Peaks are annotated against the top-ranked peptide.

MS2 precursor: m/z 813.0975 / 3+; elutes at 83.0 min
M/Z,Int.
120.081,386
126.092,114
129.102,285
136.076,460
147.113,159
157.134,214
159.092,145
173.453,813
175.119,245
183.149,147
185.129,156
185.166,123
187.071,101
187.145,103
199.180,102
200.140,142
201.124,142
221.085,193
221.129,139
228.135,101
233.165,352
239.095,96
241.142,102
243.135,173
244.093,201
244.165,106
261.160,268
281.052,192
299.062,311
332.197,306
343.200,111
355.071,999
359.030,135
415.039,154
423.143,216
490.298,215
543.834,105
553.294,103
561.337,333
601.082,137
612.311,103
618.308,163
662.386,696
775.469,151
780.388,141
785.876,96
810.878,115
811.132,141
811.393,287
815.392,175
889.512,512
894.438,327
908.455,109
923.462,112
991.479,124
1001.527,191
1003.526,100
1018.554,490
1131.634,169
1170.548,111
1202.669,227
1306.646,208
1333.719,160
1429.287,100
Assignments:
120.081	immonium F
136.076	immonium Y
157.134	internal AI-CO
175.119	y1+
185.129	internal AI
200.140	internal NL-CO
228.135	internal NL
233.165	a2+
243.135	internal IE
244.093	internal EN
261.160	b2+
332.197	b3+
490.298	y4+
561.337	y5+
662.386	y6+
775.469	y7+
780.388	b7+
889.512	y8+
894.438	b8+
1001.527	y9-NH3+
1018.554	y9+
1131.634	y10+
1202.669	y11+
1306.646	b12+
1333.719	y12+
Assignment: LFAYGVENPIMAIENLTATTLR
Certainty: 0.99
Modified residues: none
Molecular formula: C110H177N27O33S
Calculated monoisotopic mass: 2436.2723 Da
Precursor mass error: -0.7 ppm
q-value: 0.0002

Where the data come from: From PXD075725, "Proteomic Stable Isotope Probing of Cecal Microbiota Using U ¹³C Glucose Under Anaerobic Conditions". Proteins were cut into peptides with trypsin. Which instrument and fragmentation? Orbitrap Fusion Lumos and HCD.